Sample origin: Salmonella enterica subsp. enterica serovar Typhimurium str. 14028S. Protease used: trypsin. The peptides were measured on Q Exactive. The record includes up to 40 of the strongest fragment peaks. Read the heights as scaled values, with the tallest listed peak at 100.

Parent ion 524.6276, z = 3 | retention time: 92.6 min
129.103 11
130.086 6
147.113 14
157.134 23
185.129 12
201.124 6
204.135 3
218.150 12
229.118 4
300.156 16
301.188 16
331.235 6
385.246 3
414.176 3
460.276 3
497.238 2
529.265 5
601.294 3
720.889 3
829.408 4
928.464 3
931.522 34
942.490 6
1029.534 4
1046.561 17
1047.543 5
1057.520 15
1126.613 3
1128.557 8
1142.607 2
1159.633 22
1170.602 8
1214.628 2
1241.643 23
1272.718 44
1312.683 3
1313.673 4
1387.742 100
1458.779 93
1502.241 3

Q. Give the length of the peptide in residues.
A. The peptide is 14 residues long.

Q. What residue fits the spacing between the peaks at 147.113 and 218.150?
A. That is a gap of 71.037, so it matches alanine (A) (residue mass 71.037).

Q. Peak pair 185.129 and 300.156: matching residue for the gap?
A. The two peaks differ by 115.027; this matches aspartate (D), residue mass 115.027.

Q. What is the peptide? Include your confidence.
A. LADLIDSRVEELAK
Match confidence: secure, 99%

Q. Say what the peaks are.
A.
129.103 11 y1-H2O
130.086 6 y1-NH3
147.113 14 y1
157.134 23 a2
185.129 12 b2
201.124 6 y2-NH3
204.135 3 unknown
218.150 12 y2
229.118 4 int(DL)
300.156 16 b3
301.188 16 unknown
331.235 6 y3
385.246 3 unknown
414.176 3 unknown
460.276 3 y4
497.238 2 unknown
529.265 5 unknown
601.294 3 unknown
720.889 3 y13-H2O(2+)
829.408 4 unknown
928.464 3 unknown
931.522 34 y8
942.490 6 unknown
1029.534 4 unknown
1046.561 17 unknown
1047.543 5 unknown
1057.520 15 unknown
1126.613 3 unknown
1128.557 8 unknown
1142.607 2 y10-NH3
1159.633 22 y10
1170.602 8 unknown
1214.628 2 unknown
1241.643 23 b11
1272.718 44 y11
1312.683 3 unknown
1313.673 4 unknown
1387.742 100 y12
1458.779 93 y13
1502.241 3 unknown